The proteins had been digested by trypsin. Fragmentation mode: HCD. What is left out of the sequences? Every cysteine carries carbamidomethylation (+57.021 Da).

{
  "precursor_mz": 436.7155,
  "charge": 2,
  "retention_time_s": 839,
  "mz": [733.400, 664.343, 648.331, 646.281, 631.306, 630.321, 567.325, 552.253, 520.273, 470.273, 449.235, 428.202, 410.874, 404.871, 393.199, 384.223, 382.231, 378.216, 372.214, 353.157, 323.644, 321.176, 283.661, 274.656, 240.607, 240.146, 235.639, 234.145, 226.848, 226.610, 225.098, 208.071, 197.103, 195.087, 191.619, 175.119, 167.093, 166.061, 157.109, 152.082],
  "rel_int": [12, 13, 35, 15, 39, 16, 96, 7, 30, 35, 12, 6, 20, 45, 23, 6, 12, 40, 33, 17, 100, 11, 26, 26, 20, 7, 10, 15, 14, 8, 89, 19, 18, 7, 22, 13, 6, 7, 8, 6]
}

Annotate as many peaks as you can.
[(234.145, "y2 +SK"), (321.176, "y3 +S"), (449.235, "y5 +GA"), (520.273, "y6 +A"), (648.331, "y7 +Q"), (393.199, "y8++ +H"), (225.098, "b2 +SH"), (353.157, "b3 +Q"), (552.253, "b6 +AGA"), (630.321, "y7-H2O"), (631.306, "y7-NH3"), (197.103, "a2"), (428.202, "precursor-NH3++")]

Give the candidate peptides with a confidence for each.
SHQAGASSK
Match probability: 0.99

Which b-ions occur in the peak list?
b2, b3 and b6.

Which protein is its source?
Small ribosomal subunit protein uS7 (rpsG, P02359), residues 163 to 171.

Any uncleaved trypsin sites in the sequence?
Count: 0.